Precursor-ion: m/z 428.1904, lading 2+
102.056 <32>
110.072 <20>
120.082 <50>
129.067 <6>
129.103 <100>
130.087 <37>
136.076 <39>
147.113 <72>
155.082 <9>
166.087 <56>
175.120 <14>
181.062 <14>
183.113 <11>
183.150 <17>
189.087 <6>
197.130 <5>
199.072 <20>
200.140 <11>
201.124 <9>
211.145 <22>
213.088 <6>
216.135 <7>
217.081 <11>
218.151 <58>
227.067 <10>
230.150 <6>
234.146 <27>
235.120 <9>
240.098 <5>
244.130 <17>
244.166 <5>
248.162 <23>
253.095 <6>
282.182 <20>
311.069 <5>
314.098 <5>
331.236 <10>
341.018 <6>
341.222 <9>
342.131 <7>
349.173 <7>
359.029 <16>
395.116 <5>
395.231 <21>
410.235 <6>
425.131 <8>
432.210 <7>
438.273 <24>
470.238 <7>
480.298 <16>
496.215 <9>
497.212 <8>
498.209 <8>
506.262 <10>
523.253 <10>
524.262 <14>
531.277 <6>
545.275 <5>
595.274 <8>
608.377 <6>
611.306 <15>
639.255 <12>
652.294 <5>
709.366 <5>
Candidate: EDSEFTK, probability 99%
Formula: C36H54N8O16 | Precursor error: +0.5 ppm | Matched intensity: 38% | Bond coverage: 4 of 6 | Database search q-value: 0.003 | Protein: Remodeling and spacing factor 1 (RSF1, Q96T23) | Position in protein: 671-677 | Observed mass: 854.366 Da
Identified fragments: 129.103 [y1-H2O], 147.113 [y1], 120.082 [immonium F], 130.087 [y1-NH3], 102.056 [a1], 248.162 [y2], 395.231 [y3], 611.306 [y5], 217.081 [a2], 227.067 [b2-H2O], 506.262 [y4-H2O], 230.150 [y2-H2O], 314.098 [b3-H2O]

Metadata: The sample was sourced from Homo sapiens. Recorded for this sample: strain: U-2 OS; material: cells. Proteolytic enzyme: trypsin. Acquisition details: instrument Q Exactive HF, fragmentation HCD.